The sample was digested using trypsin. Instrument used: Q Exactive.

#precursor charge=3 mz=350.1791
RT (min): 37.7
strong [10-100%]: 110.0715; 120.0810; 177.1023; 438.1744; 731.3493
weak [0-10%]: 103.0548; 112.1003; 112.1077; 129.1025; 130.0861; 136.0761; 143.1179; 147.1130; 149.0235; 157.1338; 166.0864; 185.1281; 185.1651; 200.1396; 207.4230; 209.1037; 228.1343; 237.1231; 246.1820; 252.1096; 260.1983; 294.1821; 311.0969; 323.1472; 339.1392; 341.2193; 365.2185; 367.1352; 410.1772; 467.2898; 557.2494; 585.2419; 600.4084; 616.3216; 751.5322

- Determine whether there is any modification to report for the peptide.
  None to report.

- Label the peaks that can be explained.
  147.1130  y1
294.1821  y2
365.2185  y3
616.3216  y6
731.3493  y7
129.1025  y1-H2O
130.0861  y1-NH3
143.1179  a2
209.1037  internal HA
252.1096  internal GGH
323.1472  internal GGHA
367.1352  internal DGGH
110.0715  Imm-H
120.0810  Imm-F

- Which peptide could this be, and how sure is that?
  LGFDGGHAFK [secure, 99%]

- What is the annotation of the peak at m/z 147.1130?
  The peak at m/z 147.1130 is the ion y1, which here means the last residue (K), charge 1+.

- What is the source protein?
  Major outer sheath protein (TPE_2758, S5ZXI9, Treponema pedis), residues 308 to 317.

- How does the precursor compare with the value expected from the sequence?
  A theoretical m/z of 350.1785 puts the error at +1.6 ppm.

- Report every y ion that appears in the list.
  y1, y2, y3, y6 and y7.